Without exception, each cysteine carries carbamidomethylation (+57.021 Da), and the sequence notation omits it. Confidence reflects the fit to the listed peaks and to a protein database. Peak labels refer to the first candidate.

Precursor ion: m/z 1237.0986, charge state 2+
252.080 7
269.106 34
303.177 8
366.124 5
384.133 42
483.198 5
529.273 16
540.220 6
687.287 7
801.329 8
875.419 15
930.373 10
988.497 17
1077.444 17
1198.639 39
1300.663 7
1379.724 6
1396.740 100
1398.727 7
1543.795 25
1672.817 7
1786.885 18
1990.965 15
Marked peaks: none made
Ranked matches: no reliable match

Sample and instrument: The sample material stems from Hyphomicrobium sp. MC8b. Conditions of this sample: strain: MC8b; material: cells; medium: mineral minimal medium; time: exponential phase; genome: PRJEB40967. Proteins were cut into peptides with trypsin. What were the spectra measured on? Q Exactive HF.